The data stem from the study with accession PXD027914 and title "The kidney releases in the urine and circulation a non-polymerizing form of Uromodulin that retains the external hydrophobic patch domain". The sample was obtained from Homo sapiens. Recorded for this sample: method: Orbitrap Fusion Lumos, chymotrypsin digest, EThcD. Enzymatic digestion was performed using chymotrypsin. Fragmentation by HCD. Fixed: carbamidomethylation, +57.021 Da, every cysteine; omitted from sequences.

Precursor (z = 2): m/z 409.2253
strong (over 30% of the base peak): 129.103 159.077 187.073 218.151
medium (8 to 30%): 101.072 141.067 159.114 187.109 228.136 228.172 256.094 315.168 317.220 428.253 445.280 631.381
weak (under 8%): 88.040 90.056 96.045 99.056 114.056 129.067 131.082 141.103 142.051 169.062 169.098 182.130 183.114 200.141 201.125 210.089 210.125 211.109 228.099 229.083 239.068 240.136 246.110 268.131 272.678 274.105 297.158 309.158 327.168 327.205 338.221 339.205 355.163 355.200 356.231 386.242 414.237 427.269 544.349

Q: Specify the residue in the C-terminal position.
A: A, that is, alanine.

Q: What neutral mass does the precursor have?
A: Computed: 816.436 Da. Method: (m/z − 1.00728) × 2.

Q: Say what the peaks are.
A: 90.056 = y_1 +A; 218.151 = y_2 +K; 317.220 = y_3 +V; 445.280 = y_4 +Q; 544.349 = y_5 +V; 272.678 = y_5++; 631.381 = y_6 +S; 187.073 = b_2 +DA; 274.105 = b_3 +S; 200.141 = y_2-H2O; 201.125 = y_2-NH3; 427.269 = y_4-H2O; 428.253 = y_4-NH3; 169.062 = b_2-H2O; 256.094 = b_3-H2O; 355.163 = b_4-H2O; 88.040 = a_1; 159.077 = a_2; 246.110 = a_3; 159.114 = internal SV-CO; 169.098 = internal SV-H2O; 187.109 = internal SV; 228.136 = internal VQ; 228.172 = internal VK; 297.158 = internal SVQ-H2O; 315.168 = internal SVQ; 327.205 = internal VQV; 356.231 = internal QVK; 414.237 = internal SVQV; 101.072 = immonium Q

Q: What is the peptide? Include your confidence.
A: DASVQVKA
How sure: very strong, 99%

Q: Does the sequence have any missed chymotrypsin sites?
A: It has none.

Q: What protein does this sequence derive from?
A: Uromodulin (UMOD, P07911), residues 259 to 266.

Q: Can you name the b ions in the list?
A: b2 and b3.